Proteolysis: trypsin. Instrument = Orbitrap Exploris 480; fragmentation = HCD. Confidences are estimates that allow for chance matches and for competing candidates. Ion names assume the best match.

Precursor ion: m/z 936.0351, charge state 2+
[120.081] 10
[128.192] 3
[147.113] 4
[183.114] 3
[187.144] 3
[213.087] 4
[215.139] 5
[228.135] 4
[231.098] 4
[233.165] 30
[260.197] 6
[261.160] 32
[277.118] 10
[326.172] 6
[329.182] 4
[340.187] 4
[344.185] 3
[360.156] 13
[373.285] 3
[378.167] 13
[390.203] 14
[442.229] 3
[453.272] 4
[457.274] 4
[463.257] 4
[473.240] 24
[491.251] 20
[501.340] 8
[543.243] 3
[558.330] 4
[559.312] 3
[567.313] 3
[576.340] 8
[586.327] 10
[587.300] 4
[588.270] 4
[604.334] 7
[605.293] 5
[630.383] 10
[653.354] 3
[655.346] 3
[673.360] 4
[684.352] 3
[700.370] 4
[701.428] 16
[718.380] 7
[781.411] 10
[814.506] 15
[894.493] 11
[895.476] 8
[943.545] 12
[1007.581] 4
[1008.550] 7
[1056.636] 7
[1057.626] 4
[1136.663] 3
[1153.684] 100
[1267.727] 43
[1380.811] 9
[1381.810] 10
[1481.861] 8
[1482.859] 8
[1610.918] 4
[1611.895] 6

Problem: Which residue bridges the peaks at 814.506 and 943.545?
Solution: Between the peaks lies a gap of 129.039, matching glutamate (E), for which the residue mass is 129.043.

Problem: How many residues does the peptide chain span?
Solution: Residues: 16.

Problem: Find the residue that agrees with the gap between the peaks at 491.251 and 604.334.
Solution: Here the gap is 113.083, a match for leucine or isoleucine (L/I) with its residue mass of 113.084.

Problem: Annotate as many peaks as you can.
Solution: 147.113 = y1 +K, 260.197 = y2 +L, 373.285 = y3 +I, 501.340 = y4 +Q, 630.383 = y5 +E, 814.506 = y7 +IA, 943.545 = y8 +E, 1056.636 = y9 +L, 1153.684 = y10 +P, 1267.727 = y11 +N, 1380.811 = y12 +L, 1481.861 = y13 +T, 261.160 = b2 +IF, 390.203 = b3 +E, 491.251 = b4 +T, 604.334 = b5 +L, 718.380 = b6 +N, 1136.663 = y10-NH3, 473.240 = b4-H2O, 586.327 = b5-H2O, 700.370 = b6-H2O, 233.165 = a2, 463.257 = a4, 576.340 = a5, 187.144 = int TL-CO, 213.087 = int ET-H2O, 215.139 = int TL, 228.135 = int LN, 231.098 = int ET, 277.118 = int FE, 326.172 = int ETL-H2O, 329.182 = int TLN, 340.187 = int PLE, 344.185 = int ETL, 360.156 = int FET-H2O, 378.167 = int FET, 442.229 = int IAEQ, 453.272 = int PLEI, 653.354 = int PLEIAE, 120.081 = imm. F, 1381.810 = y12+i, 1482.859 = y13+i

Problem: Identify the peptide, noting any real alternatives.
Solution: IFETLNPLEIAEQILK
Confidence in the match: 0.99
Runners-up: n/a

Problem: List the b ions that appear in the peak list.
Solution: b2, b3, b4, b5 and b6.

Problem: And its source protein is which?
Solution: Ribosome maturation protein SDO1 (MMP0250, Q6M0M0, Methanococcus maripaludis), residues 66 to 81.

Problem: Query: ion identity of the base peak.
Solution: The ion y10 accounts for m/z 1153.684: the last 10 residues (PLEIAEQILK), charge 1+.

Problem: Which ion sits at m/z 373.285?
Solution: m/z 373.285 corresponds to y3, i.e. the last 3 residues (ILK), charge 1+.